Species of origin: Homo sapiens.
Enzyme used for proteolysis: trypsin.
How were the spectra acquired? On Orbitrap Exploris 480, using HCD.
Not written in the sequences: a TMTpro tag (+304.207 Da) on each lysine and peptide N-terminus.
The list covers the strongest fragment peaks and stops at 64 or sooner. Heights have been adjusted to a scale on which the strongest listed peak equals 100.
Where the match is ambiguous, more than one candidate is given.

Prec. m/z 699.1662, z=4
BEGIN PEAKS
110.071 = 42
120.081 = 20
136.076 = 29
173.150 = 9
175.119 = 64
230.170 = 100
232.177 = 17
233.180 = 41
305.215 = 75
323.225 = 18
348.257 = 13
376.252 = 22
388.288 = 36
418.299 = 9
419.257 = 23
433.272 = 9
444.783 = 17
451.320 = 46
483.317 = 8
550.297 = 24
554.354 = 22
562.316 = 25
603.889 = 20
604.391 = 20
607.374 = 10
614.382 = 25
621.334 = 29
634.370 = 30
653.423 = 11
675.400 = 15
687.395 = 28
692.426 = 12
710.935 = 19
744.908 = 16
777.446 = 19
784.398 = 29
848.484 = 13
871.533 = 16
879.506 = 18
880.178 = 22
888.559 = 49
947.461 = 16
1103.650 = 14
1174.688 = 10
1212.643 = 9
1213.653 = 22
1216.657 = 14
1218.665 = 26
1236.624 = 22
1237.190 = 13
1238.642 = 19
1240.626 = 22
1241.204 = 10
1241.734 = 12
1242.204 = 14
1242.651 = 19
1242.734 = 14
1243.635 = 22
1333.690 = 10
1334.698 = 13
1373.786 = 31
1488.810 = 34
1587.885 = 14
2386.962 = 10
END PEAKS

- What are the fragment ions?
  175.119	y1 +R
888.559	y5
444.783	y5++
1103.650	y7 +SQ
1174.688	y8 +A
1373.786	y11 +GAA
687.395	y11++
1488.810	y12 +N[Deamidated]
744.908	y12++
1587.885	y13 +V
376.252	b1 +A
433.272	b2 +G
562.316	b3 +E
675.400	b4 +L
554.354	b5++ +K
603.889	b6++ +V
653.423	b7++ +V
710.935	b8++ +N[Deamidated]
871.533	y5-NH3
348.257	a1
305.215	cleaved tag
604.391	b6++ 13C

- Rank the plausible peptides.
  - AGELKVVN[Deamidated]GAAASQPPSKR | confident, 99%